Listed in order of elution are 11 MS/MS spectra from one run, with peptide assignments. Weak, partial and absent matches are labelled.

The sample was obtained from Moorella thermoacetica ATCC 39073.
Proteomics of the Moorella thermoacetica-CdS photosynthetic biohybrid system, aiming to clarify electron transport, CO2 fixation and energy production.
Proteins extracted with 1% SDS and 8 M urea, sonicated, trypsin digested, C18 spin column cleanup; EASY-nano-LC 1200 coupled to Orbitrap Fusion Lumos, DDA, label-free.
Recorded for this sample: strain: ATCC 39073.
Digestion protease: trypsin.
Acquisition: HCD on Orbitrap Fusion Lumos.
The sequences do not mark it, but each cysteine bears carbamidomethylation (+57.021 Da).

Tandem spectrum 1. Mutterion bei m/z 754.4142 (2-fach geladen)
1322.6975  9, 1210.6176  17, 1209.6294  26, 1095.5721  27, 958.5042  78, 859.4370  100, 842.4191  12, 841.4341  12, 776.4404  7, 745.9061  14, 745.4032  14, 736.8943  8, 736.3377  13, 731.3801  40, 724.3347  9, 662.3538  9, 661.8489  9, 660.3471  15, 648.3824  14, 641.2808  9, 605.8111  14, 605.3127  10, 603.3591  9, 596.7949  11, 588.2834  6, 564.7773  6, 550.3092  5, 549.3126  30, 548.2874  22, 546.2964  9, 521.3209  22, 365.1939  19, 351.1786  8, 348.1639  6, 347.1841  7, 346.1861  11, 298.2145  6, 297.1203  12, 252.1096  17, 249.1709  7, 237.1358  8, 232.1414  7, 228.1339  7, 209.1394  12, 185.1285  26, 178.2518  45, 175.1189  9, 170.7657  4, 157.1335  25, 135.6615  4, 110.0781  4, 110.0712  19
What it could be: {"AIINHVQANTVNGR isolated at M+1": "near certain"}
Mods: none; Cleavages seen: 11 of 13; Precursor neutral mass: 1506.814 Da (M+1 peak)
Peak labels: 110.0712 -> immonium H | 157.1335 -> a2 | 175.1189 -> y1 | 185.1285 -> b2 | 209.1394 -> int(HV-CO) | 228.1339 -> int(IN) | 232.1414 -> y2 | 237.1358 -> int(HV) | 252.1096 -> int(NH) | 298.2145 -> b3 | 346.1861 -> y3 | 351.1786 -> int(NHV) | 365.1939 -> int(INH) | 521.3209 -> a5 | 546.2964 -> y5 | 548.2874 -> y10 2+ | 549.3126 -> b5 | 596.7949 -> y11-NH3 2+ | 605.3127 -> y11 2+ | 605.8111 -> y11 2+ isotope | 648.3824 -> b6 | 660.3471 -> y6 | 661.8489 -> y12 2+ | 662.3538 -> y12 2+ isotope | 731.3801 -> y7 | 745.4032 -> precursor-NH3 2+ | 745.9061 -> precursor-NH3 2+ isotope | 776.4404 -> b7 | 841.4341 -> y8-H2O | 842.4191 -> y8-NH3 | 859.4370 -> y8 | 958.5042 -> y9 | 1095.5721 -> y10 | 1209.6294 -> y11 | 1322.6975 -> y12

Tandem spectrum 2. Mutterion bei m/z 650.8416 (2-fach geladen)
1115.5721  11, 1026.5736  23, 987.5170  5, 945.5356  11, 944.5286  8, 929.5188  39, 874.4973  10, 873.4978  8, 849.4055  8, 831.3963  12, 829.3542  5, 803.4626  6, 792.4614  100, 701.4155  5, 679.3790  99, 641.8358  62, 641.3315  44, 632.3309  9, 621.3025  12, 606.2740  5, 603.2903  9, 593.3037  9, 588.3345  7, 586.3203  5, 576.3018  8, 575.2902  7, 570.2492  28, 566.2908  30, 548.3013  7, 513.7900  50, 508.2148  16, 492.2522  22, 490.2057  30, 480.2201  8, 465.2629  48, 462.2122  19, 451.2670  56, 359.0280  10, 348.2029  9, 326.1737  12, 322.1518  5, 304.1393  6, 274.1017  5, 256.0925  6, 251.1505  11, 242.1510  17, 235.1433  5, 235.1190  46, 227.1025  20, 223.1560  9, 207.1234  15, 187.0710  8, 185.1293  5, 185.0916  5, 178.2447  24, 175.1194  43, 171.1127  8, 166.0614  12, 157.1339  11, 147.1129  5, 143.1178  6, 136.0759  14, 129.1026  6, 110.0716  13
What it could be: {"EGSPHIIDYIR isolated at M+1": "near certain"}
Mods: none; Cleavages seen: 8 of 10; Precursor neutral mass: 1299.669 Da (M+1 peak)
Peak labels: 110.0716 -> immonium H | 136.0759 -> immonium Y | 175.1194 -> y1 | 185.0916 -> int(SP) | 187.0710 -> b2 | 207.1234 -> int(PH-CO) | 223.1560 -> int(HI-CO) | 235.1190 -> int(PH) | 251.1505 -> int(HI) | 256.0925 -> b3-H2O | 274.1017 -> b3 | 304.1393 -> int(SPH-H2O) | 322.1518 -> int(SPH) | 348.2029 -> int(PHI) | 451.2670 -> y3 | 465.2629 -> y7 2+ | 480.2201 -> a5 | 490.2057 -> b5-H2O | 508.2148 -> b5 | 513.7900 -> y8 2+ | 548.3013 -> y9-H2O 2+ | 566.2908 -> y4 | 593.3037 -> a6 | 603.2903 -> b6-H2O | 621.3025 -> b6 | 641.3315 -> precursor-H2O 2+ | 641.8358 -> precursor-H2O 2+ isotope | 679.3790 -> y5 | 792.4614 -> y6 | 831.3963 -> b8-H2O | 849.4055 -> b8 | 929.5188 -> y7 | 1026.5736 -> y8

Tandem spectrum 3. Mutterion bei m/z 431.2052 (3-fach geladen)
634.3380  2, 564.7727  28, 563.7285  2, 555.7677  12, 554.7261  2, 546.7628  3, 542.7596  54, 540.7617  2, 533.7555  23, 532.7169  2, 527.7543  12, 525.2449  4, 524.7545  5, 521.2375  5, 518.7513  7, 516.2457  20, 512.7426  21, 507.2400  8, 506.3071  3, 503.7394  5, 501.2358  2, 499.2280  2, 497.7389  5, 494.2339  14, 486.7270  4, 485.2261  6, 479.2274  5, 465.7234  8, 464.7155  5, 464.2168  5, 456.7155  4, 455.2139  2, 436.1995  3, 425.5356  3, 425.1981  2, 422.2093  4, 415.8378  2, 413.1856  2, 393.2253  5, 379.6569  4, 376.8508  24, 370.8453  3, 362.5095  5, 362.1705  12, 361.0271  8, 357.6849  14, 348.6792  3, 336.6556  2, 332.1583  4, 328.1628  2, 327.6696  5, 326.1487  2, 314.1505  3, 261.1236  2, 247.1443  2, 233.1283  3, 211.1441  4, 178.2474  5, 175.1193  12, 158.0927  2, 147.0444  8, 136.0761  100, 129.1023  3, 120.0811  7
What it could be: {"YPTSEGLLAFR plus a calcium ion in place of two protons (+37.947 Da), site not determined": "very likely"}
Precursor neutral mass: 1290.594 Da
Peak labels: 120.0811 -> immonium F | 136.0761 -> immonium Y | 158.0927 -> y1-NH3 | 175.1193 -> y1 | 233.1283 -> a2 | 261.1236 -> b2 | 362.1705 -> b3 | 376.8508 -> y10 3+ | 393.2253 -> y3 | 422.2093 -> y7 2+ | 425.1981 -> precursor-H2O 3+ | 425.5356 -> precursor-H2O 3+ isotope | 456.7155 -> y8-H2O 2+ | 465.7234 -> y8 2+ | 506.3071 -> y4 | 507.2400 -> y9-H2O 2+ | 516.2457 -> y9 2+ | 555.7677 -> y10-H2O 2+ | 564.7727 -> y10 2+

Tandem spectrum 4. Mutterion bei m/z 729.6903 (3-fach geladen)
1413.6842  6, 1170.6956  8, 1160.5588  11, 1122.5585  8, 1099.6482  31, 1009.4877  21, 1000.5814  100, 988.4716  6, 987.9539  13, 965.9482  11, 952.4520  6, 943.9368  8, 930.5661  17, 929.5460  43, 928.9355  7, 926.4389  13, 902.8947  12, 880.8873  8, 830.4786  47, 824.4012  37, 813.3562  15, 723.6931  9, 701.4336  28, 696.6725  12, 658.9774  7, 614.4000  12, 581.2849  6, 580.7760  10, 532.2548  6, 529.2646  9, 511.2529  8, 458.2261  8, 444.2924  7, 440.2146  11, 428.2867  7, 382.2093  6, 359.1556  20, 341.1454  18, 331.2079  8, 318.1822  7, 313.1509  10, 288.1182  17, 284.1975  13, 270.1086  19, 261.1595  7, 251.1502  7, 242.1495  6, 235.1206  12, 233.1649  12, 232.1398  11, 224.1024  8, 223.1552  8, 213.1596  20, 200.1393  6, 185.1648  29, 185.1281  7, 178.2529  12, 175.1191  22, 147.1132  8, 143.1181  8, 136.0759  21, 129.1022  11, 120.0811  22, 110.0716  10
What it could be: no peptide assigned
Precursor neutral mass: 2186.049 Da

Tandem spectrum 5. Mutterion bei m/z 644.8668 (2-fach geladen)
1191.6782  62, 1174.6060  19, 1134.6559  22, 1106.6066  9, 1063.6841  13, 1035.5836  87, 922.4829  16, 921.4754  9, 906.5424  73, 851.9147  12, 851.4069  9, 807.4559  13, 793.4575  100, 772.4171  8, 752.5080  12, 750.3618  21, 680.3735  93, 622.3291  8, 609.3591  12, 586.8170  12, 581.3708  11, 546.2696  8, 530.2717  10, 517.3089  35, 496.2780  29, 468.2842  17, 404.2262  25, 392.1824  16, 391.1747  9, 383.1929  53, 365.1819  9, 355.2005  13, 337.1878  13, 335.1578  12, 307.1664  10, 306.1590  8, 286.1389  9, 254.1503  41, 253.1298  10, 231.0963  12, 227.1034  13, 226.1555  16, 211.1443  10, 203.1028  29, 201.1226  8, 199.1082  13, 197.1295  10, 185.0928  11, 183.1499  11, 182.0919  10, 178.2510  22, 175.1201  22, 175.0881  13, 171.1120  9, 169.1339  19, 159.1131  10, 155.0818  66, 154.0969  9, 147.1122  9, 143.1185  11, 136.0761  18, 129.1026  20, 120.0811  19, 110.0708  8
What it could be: {"PGVELLYIGTAR": "near certain"}
Mods: none; Cleavages seen: 9 of 11; Precursor neutral mass: 1287.719 Da
Peak labels: 136.0761 -> immonium Y | 143.1185 -> int(IG-CO) | 155.0818 -> b2 | 171.1120 -> int(IG) | 175.1201 -> y1 | 226.1555 -> a3 | 254.1503 -> b3 | 286.1389 -> int(GVE) | 355.2005 -> a4 | 365.1819 -> b4-H2O | 383.1929 -> b4 | 404.2262 -> y4 | 468.2842 -> a5 | 496.2780 -> b5 | 517.3089 -> y5 | 581.3708 -> a6 | 609.3591 -> b6 | 680.3735 -> y6 | 793.4575 -> y7 | 906.5424 -> y8 | 1035.5836 -> y9 | 1134.6559 -> y10 | 1191.6782 -> y11

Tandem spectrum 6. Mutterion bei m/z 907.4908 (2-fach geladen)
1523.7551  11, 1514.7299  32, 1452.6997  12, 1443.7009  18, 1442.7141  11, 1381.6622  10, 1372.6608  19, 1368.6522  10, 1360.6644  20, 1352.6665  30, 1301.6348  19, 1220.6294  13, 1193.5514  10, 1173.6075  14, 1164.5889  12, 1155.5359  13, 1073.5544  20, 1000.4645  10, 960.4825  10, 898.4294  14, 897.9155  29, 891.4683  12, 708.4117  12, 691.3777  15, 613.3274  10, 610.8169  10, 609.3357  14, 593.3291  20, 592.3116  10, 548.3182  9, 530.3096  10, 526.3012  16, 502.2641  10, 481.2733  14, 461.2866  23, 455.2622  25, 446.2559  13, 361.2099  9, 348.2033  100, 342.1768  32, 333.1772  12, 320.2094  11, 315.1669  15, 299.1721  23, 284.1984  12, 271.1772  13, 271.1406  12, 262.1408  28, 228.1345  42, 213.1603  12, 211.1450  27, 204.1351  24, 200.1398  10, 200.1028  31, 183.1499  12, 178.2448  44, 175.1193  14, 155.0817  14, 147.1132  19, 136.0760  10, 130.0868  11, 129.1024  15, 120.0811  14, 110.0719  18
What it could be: {"VLAAVDDESLSLVTPER": "toss-up"}
Precursor neutral mass: 1812.967 Da
Peak labels: 175.1193 -> y1 | 213.1603 -> b2 | 284.1984 -> b3 | 502.2641 -> y4 | 1360.6644 -> y12 | 1442.7141 -> y13-NH3

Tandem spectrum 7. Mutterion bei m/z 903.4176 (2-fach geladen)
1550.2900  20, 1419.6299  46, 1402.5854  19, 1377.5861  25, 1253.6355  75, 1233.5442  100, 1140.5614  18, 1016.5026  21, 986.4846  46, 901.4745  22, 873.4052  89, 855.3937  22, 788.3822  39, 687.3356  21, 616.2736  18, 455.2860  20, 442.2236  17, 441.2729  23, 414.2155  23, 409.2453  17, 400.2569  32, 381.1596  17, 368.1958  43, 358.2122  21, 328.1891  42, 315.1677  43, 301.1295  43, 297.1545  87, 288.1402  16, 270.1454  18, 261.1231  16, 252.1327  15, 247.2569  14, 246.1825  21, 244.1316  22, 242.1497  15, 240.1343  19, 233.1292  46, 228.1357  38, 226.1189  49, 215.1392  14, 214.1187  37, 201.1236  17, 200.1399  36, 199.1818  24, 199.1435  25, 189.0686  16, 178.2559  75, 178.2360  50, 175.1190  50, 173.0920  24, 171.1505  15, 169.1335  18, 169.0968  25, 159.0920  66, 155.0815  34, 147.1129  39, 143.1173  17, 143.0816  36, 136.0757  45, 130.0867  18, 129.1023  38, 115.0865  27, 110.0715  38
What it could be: {"AAATAWGCDLTYDYVK isolated at M+1": "near certain"}
Mods: only the fixed ones; Cleavages seen: 12 of 15; Precursor neutral mass: 1804.821 Da (M+1 peak)
Peak labels: 115.0865 -> a2 | 129.1023 -> y1-H2O | 130.0867 -> y1-NH3 | 136.0757 -> immonium Y | 143.0816 -> b2 | 147.1129 -> y1 | 159.0920 -> immonium W | 214.1187 -> b3 | 226.1189 -> int(AAT-H2O) | 244.1316 -> int(AAT) | 246.1825 -> y2 | 297.1545 -> b4-H2O | 315.1677 -> b4 | 368.1958 -> b5-H2O | 409.2453 -> y3 | 687.3356 -> y5 | 788.3822 -> y6 | 901.4745 -> y7 | 1016.5026 -> y8 | 1233.5442 -> y10 | 1402.5854 -> y11-NH3 | 1419.6299 -> y11

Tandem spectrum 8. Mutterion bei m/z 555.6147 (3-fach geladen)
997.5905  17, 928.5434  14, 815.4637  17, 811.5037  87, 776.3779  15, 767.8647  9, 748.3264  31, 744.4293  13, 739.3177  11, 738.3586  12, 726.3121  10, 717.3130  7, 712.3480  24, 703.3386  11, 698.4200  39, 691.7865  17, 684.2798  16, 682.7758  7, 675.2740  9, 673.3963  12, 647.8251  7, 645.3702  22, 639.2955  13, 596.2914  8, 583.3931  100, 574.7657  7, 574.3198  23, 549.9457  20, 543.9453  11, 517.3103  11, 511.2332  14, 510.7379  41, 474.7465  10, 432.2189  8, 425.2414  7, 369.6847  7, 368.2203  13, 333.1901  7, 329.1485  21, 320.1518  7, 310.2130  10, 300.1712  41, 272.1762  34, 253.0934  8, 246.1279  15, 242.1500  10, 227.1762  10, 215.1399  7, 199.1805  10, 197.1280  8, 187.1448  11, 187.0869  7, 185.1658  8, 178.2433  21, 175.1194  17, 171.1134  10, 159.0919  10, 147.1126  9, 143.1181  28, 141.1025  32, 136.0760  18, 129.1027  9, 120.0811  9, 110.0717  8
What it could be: {"LQEAQALLDQAISAR plus a calcium ion in place of two protons (+37.947 Da), site not determined": "toss-up"}
Precursor neutral mass: 1663.822 Da
Peak labels: 175.1194 -> y1 | 242.1500 -> b2 | 333.1901 -> y3 | 432.2189 -> y12 3+ | 517.3103 -> y5 | 549.9457 -> precursor-NH3 3+ | 645.3702 -> y6 | 647.8251 -> y12 2+ | 703.3386 -> y13-H2O 2+ | 712.3480 -> y13 2+ | 767.8647 -> y14-NH3 2+ | 776.3779 -> y14 2+

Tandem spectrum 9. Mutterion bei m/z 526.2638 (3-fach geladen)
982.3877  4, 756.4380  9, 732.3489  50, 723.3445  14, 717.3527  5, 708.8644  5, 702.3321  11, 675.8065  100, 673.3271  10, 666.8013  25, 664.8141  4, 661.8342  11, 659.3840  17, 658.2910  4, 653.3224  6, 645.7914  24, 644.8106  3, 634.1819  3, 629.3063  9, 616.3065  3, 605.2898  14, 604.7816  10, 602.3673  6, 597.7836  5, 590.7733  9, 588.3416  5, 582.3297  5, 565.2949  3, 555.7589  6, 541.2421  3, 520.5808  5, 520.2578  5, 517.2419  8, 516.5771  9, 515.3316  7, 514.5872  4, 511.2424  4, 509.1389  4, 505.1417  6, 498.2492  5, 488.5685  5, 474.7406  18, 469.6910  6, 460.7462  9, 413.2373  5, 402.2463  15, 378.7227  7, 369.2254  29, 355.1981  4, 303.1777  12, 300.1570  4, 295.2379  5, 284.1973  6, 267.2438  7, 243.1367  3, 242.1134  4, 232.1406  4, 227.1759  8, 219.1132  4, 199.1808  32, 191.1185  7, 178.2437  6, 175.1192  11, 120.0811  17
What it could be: {"IIGLLEAAEMEPPR and a calcium ion in place of two protons (+37.947 Da), position not fixed by the fragments": "long shot"}
Precursor neutral mass: 1575.770 Da
Peak labels: 175.1192 -> y1 | 199.1808 -> a2 | 227.1759 -> b2 | 284.1973 -> b3 | 369.2254 -> y3 | 488.5685 -> y13 3+ | 520.2578 -> precursor-H2O 3+ | 629.3063 -> y5 | 666.8013 -> y12-H2O 2+ | 675.8065 -> y12 2+ | 723.3445 -> y13-H2O 2+ | 732.3489 -> y13 2+

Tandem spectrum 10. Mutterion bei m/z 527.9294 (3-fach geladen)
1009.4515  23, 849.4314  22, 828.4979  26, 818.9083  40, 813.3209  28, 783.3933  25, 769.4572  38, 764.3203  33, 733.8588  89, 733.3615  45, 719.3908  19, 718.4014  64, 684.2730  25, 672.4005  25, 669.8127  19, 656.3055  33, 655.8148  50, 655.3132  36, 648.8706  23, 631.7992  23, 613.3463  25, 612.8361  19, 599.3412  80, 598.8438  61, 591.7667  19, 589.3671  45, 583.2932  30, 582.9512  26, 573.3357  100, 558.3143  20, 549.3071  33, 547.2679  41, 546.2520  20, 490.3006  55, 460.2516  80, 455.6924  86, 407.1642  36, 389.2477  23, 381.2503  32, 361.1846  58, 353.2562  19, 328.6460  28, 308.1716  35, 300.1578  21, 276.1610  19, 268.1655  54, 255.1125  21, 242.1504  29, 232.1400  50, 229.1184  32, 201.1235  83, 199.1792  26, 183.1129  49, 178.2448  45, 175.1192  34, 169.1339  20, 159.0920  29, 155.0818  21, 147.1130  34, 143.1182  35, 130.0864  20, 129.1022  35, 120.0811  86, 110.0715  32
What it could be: {"NLRFDEPVGELVR plus a calcium ion in place of two protons (+37.947 Da), site not determined": "toss-up"}
Precursor neutral mass: 1580.766 Da
Peak labels: 120.0811 -> immonium F | 175.1192 -> y1 | 407.1642 -> b6 2+ | 455.6924 -> b7 2+ | 573.3357 -> y5 | 672.4005 -> y6 | 684.2730 -> b5 | 769.4572 -> y7 | 813.3209 -> b6 | 1009.4515 -> b8

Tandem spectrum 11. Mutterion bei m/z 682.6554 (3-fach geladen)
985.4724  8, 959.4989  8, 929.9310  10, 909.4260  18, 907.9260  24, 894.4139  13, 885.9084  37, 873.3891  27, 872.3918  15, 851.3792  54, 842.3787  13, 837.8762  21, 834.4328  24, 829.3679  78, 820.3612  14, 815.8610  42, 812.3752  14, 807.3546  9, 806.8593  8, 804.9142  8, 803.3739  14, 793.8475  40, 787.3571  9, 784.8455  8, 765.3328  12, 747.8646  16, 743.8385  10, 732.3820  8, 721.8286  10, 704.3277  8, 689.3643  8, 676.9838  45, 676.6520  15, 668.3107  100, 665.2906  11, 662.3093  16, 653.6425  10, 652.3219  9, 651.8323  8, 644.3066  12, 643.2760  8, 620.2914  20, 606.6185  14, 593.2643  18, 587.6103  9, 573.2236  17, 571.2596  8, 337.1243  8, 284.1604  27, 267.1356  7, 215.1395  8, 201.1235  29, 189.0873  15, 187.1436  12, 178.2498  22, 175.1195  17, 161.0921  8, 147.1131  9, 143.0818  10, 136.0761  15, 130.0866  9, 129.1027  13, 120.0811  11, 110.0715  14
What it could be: {"DLGHEPTELDVIGWGIEK, carrying a calcium ion in place of two protons (+37.947 Da) at an undetermined site": "toss-up"}
Precursor neutral mass: 2044.944 Da
Peak labels: 110.0715 -> immonium H | 129.1027 -> y1-H2O | 130.0866 -> y1-NH3 | 147.1131 -> y1 | 201.1235 -> a2 | 573.2236 -> b10 2+ | 587.6103 -> y15 3+ | 606.6185 -> y16 3+ | 676.6520 -> precursor-H2O 3+ | 676.9838 -> precursor-NH3 3+ | 689.3643 -> y6 | 747.8646 -> y13 2+ | 803.3739 -> y14-H2O 2+ | 820.3612 -> b15-H2O 2+ | 829.3679 -> b15 2+ | 885.9084 -> b16 2+ | 909.4260 -> y16 2+